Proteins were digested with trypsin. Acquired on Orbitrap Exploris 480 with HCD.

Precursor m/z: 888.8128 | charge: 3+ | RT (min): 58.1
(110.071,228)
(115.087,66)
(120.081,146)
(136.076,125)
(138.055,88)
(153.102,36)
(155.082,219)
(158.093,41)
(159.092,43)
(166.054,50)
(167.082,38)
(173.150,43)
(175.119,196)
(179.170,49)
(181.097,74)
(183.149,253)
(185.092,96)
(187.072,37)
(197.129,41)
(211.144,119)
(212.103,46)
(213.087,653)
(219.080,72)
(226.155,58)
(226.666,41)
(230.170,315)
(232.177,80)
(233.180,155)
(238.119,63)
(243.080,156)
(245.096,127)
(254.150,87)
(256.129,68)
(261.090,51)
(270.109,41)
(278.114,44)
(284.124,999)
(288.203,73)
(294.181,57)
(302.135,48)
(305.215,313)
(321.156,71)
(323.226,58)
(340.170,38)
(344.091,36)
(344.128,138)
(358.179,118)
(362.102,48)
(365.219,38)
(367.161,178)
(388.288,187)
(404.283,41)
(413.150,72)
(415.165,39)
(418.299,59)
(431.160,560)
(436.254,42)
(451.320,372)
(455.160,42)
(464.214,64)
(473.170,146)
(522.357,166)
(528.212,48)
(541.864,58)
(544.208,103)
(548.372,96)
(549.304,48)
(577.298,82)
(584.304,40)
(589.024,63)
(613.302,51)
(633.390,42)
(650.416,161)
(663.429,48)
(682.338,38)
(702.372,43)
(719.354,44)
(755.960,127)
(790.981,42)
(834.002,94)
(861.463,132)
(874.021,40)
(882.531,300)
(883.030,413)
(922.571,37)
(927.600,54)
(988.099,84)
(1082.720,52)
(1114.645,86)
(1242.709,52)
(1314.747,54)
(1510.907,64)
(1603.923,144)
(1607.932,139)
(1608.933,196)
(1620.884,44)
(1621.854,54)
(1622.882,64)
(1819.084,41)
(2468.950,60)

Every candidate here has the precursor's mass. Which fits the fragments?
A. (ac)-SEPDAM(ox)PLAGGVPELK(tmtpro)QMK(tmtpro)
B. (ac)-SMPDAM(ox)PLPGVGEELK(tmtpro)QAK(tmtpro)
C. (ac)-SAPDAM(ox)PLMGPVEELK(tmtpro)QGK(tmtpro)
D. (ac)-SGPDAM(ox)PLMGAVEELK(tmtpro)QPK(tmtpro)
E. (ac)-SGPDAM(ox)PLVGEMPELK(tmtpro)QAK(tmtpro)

Answer: B ((ac)-SMPDAM(ox)PLPGVGEELK(tmtpro)QAK(tmtpro)). For the b and y ions, the match counts are 2 for A, 12 for B, 1 for C, 4 for D and 7 for E.

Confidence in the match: 99%
Peak identities: y1 = 451.320 | y2 = 522.357 | y3 = 650.416 | y4 = 1082.720 | y4++ = 541.864 | y8 = 1510.907 | y8++ = 755.960 | y10++ = 834.002 | y11++ = 882.531 | b2 = 261.090 | b4 = 473.170 | b5 = 544.208 | y3-NH3 = 633.390 | y11-NH3++ = 874.021 | b2-H2O = 243.080 | b4-H2O = 455.160 | tag ion = 305.215 | y11++ isotope = 883.030